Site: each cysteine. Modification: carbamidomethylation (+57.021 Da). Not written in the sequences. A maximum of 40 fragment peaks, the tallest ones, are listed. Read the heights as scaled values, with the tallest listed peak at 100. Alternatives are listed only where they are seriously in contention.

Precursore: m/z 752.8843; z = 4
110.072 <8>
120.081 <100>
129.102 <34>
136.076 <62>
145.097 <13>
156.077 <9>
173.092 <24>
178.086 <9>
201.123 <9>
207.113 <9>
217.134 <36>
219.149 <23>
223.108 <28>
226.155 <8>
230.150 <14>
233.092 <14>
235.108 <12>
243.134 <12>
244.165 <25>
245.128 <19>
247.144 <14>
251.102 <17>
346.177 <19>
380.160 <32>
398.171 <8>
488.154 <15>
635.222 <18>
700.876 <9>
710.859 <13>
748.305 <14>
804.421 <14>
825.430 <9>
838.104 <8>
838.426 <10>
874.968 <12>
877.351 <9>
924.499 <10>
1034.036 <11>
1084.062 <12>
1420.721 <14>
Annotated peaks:
- imm H, 110.07
- imm F, 120.08
- y1-H2O, 129.10
- imm Y, 136.08
- int. VT, 201.12
- int. SF-CO, 207.11
- int. PF-CO, 217.13
- int. FV-CO, 219.15
- a2, 223.11
- y2-H2O, 226.16
- int. TK, 230.15
- b2-H2O, 233.09
- int. SF, 235.11
- y2, 244.17
- int. PF, 245.13
- int. FV, 247.14
- b2, 251.10
- int. TPF, 346.18
- b3-H2O, 380.16
- b3, 398.17
- y13^2, 710.86
- y22^3, 804.42
- y15^2, 825.43
- y23^3, 838.10
- y16^2, 874.97
- y17^2, 924.50
- y20^2, 1084.06
- y13, 1420.72
Putative peptide: YSFVTPFTSMVVTKPQGEDSQVAHKPK (confidence 90%)
Chemical formula: C136H210N34O41S
Theoretical neutral mass: 3007.5113 Da
Precursor error: -1.1 ppm
Matched intensity: 79%
Cleavages seen: 10 of 26
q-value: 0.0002
Species: Salmo salar

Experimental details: Organism(s): Salmo salar. Recorded for this sample: material: blood serum. Cleavage enzyme: trypsin. MS instrument: Q Exactive | fragmentation: HCD.